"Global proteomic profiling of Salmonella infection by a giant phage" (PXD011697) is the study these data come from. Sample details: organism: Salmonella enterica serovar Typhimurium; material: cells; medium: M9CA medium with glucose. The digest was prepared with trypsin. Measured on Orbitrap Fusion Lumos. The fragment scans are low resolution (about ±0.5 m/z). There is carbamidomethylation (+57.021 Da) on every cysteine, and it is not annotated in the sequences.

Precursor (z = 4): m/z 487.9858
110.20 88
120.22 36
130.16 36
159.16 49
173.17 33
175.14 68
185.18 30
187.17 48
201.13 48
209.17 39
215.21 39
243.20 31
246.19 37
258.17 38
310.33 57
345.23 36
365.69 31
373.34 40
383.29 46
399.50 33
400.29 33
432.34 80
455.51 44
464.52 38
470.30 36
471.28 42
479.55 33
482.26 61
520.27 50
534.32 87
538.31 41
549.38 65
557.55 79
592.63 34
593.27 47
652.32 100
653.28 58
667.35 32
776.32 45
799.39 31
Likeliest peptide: HALTDNIAWEMFHHAR - almost certain
Chemical formula: C87H125N27O23S | Intensity explained: 37% | Observed mass: 1947.914 Da | Residues whose order the peaks leave open: H1-A2, L3-D5, W9-M11
Annotated peaks: 175.14 is y1 | 246.19 is y2 | 383.29 is y3 | 520.27 is y4 | 667.35 is y5 | 557.55 is y8^2 | 593.27 is y9^2 | 209.17 is b2 | 538.31 is b5 | 652.32 is b6 | 110.20 is H immonium | 120.22 is F immonium | 159.16 is W immonium